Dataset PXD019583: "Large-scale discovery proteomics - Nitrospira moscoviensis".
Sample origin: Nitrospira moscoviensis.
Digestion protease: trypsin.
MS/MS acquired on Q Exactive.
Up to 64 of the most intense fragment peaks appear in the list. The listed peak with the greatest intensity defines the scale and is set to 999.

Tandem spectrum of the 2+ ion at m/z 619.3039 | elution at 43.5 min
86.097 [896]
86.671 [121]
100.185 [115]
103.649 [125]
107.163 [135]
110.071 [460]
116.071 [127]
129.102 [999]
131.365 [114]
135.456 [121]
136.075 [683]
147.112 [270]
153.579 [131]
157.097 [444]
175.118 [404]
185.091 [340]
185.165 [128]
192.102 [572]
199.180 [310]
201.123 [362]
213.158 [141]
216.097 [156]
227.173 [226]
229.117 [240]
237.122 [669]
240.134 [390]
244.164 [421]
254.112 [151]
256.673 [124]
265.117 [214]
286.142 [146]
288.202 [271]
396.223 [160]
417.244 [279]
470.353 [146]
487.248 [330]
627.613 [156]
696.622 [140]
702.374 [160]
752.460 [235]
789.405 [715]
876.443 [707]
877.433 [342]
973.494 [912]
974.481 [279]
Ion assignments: 175.118 = y1 +R, 288.202 = y2 +L, 417.244 = y3 +E, 702.374 = y6 +GID, 789.405 = y7 +S, 876.443 = y8 +S, 973.494 = y9 +P, 487.248 = y9++, 265.117 = b2 +YT, 237.122 = a2, 157.097 = internal PS-CO, 185.091 = internal PS, 201.123 = internal ID-CO, 229.117 = internal ID, 86.097 = immonium L/I, 136.075 = immonium Y
Peptide: YTPSSGIDELR
Estimated confidence: 0.99
PTMs: none
Monoisotopic mass: 1236.5986 Da
Precursor error: -4.3 ppm
Organism: Nitrospira moscoviensis
Measured neutral mass: 1236.593 Da
Order not shown by the fragments: Y1-T2, G6-D8